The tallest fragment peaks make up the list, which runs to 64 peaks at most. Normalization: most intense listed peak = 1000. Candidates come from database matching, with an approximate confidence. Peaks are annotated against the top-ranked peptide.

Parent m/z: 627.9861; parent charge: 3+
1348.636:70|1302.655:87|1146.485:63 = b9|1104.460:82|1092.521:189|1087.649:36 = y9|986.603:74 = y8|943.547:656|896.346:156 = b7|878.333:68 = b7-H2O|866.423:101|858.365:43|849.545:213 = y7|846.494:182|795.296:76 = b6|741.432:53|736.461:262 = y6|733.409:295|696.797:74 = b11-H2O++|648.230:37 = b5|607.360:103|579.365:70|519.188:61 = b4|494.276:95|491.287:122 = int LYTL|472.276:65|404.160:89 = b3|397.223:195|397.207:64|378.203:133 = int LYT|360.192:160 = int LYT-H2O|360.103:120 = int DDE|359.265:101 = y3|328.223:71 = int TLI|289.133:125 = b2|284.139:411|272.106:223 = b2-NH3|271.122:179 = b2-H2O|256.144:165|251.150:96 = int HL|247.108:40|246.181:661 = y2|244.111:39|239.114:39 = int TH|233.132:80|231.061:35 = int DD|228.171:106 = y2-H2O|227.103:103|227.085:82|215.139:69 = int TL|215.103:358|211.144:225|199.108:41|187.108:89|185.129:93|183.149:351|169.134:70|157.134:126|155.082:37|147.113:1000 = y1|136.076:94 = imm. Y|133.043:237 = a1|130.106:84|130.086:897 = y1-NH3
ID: C[+57.0215]KDDEFTHLYTLIVK
Confidence: confident
Monoisotopic mass: 1880.9342 Da; Error: +1.2 ppm; Cleavages seen: 11 of 14; Observed mass: 1880.936 Da; Residues the ladder does not order: C1-K2, Y10-L12

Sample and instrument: Proteins were subjected to digestion with trypsin. Instrument for these spectra: Q Exactive.